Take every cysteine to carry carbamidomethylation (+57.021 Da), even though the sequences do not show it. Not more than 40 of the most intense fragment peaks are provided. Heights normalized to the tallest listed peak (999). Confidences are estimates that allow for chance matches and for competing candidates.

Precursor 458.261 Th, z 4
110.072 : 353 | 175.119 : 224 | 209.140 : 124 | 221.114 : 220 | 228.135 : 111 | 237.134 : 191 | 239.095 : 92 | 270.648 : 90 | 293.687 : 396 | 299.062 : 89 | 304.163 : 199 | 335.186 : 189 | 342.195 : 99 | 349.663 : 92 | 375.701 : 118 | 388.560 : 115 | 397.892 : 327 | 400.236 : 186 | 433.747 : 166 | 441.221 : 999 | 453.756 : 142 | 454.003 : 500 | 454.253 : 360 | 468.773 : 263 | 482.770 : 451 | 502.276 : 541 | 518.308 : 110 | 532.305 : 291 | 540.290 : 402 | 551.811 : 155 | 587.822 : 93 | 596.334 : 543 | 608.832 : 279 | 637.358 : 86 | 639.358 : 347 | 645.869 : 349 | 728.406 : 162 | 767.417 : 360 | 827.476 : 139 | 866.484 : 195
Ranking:
  RKDTLNVHVQVVHER (high, 99%)
Modifications: none
Molecular formula: C78H132N28O23
Protein: PR domain zinc finger protein 5 (PRDM5, Q9NQX1)
Protein's organism: Homo sapiens
Order not fixed by the main ion series: R1-D3, T4-L5
Ions assigned:
ion	m/z
y1 +R	175.119
y2 +E	304.163
y3 +H	441.221
y3(2+)	221.114
y4 +V	540.290
y4(2+)	270.648
y5 +V	639.358
y6 +Q	767.417
y7 +V	866.484
y7(2+)	433.747
y8(2+) +H	502.276
y8(3+)	335.186
y9(2+) +V	551.811
y10(2+) +N	608.832
b3 +RKD	400.236
b6 +TLN	728.406
b7 +V	827.476
b8(2+) +H	482.770
b9(2+) +V	532.305
b10(2+) +Q	596.334
b10(3+)	397.892
b11(2+) +V	645.869
y6-NH3(2+)	375.701
b10-NH3(2+)	587.822
b11-NH3(2+)	637.358
precursor-H2O(4+)	453.756
precursor-NH3(4+)	454.003
internal VH-CO	209.140
internal LN	228.135
internal VH	237.134
imm H	110.072
precursor-NH3(4+)+i	454.253

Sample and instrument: Taxonomy: Homo sapiens. Protease for the digest: trypsin. For these spectra the fragmentation method was HCD.